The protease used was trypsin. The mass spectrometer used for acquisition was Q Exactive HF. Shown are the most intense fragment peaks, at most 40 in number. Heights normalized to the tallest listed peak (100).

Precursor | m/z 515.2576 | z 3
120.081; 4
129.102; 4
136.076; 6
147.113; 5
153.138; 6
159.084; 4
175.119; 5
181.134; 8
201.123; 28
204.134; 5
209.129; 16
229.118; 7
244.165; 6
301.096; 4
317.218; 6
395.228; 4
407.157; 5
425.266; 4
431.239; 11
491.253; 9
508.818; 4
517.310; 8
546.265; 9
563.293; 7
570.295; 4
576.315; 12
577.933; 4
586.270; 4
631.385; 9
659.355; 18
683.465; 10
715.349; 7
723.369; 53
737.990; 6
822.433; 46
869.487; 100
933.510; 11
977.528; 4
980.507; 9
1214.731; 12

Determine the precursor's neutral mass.
A neutral mass of 1542.751 Da follows from (m/z − 1.00728) × 3.

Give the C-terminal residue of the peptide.
Lysine [K].

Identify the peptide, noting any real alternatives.
DLASC[Carbamidomethyl]QPLIDHFK (almost certain, 99%)

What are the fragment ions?
imm. F 120.081
y1-H2O 129.102
y1 147.113
a2 201.123
b2 229.118
y3 431.239
y4 546.265
internal-PLIDH 576.315
y5 659.355
y7 869.487